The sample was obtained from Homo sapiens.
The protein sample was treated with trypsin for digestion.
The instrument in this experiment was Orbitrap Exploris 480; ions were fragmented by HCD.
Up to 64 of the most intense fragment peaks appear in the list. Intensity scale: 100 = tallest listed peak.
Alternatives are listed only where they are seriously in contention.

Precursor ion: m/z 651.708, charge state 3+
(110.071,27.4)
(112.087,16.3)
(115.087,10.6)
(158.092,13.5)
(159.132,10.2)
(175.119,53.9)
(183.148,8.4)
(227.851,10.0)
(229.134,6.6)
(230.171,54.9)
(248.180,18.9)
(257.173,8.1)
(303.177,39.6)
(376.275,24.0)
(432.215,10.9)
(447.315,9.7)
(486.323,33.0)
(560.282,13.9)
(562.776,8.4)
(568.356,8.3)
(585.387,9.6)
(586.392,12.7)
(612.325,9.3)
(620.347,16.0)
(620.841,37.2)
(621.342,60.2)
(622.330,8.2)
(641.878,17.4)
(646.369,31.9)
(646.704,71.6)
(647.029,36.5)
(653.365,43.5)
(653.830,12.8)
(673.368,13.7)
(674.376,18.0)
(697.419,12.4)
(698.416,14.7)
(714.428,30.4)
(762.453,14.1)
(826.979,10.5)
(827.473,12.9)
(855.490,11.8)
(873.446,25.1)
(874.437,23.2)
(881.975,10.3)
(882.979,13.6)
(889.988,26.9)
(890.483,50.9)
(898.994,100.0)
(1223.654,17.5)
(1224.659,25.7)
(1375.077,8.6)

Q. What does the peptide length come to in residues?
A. Residue count: 15.

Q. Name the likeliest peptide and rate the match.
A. QK[TMT6plex]VEPLRAELQEGAR
Reliability: 99%

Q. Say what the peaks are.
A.
112.087	immonium R-NH3
158.092	y1-NH3
175.119	y1
229.134	y2-NH3
230.171	cleaved tag
303.177	y3
432.215	y4
486.323	b2
560.282	y5
568.356	b3-NH3
585.387	b3
620.347	y11 2+
673.368	y6
697.419	b10 2+
714.428	b4
873.446	y8
889.988	b14 2+
890.483	b14 2+ isotope